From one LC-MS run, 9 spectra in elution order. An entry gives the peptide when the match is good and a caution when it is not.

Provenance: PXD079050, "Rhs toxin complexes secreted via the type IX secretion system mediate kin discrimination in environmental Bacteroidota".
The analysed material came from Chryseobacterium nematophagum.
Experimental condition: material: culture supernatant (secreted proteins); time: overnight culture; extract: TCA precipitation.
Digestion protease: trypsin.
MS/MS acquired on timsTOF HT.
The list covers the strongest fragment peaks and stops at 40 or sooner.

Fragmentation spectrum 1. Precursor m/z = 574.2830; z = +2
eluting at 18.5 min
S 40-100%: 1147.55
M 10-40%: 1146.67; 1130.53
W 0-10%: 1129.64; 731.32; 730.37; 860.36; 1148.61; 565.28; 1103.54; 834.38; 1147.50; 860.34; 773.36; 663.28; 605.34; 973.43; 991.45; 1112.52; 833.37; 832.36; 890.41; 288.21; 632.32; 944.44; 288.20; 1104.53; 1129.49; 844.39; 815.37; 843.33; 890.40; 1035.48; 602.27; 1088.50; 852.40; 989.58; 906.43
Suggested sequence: RTC(+57.02)PSEELR [0.90]
Peaks accounted for:
288.21: y2+
565.28: precursor-H2O++
602.27: b5+
730.37: y6+
731.32: b6+
832.36: a7+
843.33: b7-NH3+
860.36: b7+
890.40: y7+
973.43: b8+
991.45: y8+
1147.55: precursor+

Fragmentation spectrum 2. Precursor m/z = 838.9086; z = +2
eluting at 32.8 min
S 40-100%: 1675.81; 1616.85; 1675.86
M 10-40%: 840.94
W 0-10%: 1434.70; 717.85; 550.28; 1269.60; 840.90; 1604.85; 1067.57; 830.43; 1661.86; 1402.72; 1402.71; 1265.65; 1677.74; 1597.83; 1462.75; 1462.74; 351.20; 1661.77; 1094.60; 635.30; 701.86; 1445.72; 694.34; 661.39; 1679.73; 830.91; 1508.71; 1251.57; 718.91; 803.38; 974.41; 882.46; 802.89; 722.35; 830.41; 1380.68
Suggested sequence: APEKEDAEIDVEGFK [0.90]
Peaks accounted for:
351.20: y3+
694.34: y6+
803.38: y14++
1251.57: y11+
1508.71: y13+

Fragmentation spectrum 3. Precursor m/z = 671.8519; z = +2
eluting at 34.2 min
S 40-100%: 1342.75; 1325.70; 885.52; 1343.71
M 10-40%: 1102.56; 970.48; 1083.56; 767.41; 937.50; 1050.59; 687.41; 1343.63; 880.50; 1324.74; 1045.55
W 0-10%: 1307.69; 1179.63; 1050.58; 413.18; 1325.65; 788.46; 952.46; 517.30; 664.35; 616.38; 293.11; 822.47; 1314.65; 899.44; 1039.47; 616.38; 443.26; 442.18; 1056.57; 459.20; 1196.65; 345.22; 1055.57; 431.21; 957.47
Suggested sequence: YEIDKETGFLK [0.90]
Peaks accounted for:
293.11: b2+
431.21: b7-H2O++
822.47: y7+
937.50: y8+
1050.58: y9+
1179.63: y10+

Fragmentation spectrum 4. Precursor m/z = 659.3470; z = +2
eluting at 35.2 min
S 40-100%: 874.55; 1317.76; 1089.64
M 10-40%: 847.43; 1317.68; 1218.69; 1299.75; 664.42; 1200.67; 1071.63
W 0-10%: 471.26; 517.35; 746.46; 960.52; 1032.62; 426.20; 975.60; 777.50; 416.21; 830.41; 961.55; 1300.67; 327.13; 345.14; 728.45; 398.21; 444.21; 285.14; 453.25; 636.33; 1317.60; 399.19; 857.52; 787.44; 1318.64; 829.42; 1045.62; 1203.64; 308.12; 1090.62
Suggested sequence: NDKLPNFLNDK [0.90]
Organism: Chryseobacterium nematophagum
Peaks accounted for:
453.25: b4-H2O+
471.26: b4+
636.33: y5+
829.42: b7+
830.41: y7-NH3+
847.43: y7+
960.52: y8+
1203.64: y10+
1317.68: precursor+

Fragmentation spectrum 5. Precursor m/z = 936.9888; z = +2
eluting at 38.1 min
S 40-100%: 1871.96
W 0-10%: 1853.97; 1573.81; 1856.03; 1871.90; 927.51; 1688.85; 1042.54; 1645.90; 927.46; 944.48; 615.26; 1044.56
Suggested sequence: ALDEGEITPSRLEESVK [0.90]
Organism: Chryseobacterium nematophagum
Peaks accounted for:
615.26: b6+
1044.56: y9+
1573.81: y14+
1688.85: y15+

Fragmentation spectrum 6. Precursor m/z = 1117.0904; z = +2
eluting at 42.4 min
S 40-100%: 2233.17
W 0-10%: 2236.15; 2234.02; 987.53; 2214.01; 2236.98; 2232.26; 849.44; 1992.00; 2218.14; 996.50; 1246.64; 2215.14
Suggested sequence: KISELYDFIHPNASATATVR [0.60]
Peaks accounted for:
849.44: b7+
987.53: y10+
996.50: b8+
1246.64: b10+
1992.00: y18+
2233.17: precursor+

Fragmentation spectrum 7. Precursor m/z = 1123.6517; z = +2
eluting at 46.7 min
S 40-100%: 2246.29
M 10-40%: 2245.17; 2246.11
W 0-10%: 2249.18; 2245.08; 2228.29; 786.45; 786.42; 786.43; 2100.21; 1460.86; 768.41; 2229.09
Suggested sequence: TKIENTVPLVVQHLQNIATK [0.60]
Peaks accounted for:
768.41: b7-H2O+
786.43: b7+
1460.86: y13+
2100.21: b19+
2246.29: precursor+

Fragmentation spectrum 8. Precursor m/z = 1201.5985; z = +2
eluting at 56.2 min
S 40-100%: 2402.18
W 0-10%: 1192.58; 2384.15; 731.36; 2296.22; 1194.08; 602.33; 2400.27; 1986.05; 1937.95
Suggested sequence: VFFAHEIANNENWINDVLEK [0.60]
Peaks accounted for:
731.36: b6+
1192.58: precursor-H2O++
1937.95: y16+
2402.18: precursor+

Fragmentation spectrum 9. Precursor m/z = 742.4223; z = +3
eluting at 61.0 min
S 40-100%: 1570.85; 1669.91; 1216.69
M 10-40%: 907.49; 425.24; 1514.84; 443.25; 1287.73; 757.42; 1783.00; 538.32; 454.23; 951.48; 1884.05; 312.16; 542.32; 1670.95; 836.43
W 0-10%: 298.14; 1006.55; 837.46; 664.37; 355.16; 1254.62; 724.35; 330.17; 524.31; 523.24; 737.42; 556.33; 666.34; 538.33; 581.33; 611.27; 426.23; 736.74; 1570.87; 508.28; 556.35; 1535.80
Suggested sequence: IDLTIVGPEAPLVAGLKDEFK [0.99]
Organism: Chryseobacterium nematophagum
Peaks accounted for:
298.14: PEA internal
312.16: DLT-H2O internal
330.17: DLT internal
355.16: GPEA internal
425.24: b4-H2O+
443.25: b4+
538.32: b5-H2O+
556.33: b5+
666.34: y5+
736.74: precursor-NH3+++
757.42: y14++
907.49: y8+
1006.55: y9+
1216.69: y11+
1287.73: y12+
1570.85: y15+
1669.91: y16+
1670.95: b17-NH3+
1783.00: y17+
1884.05: y18+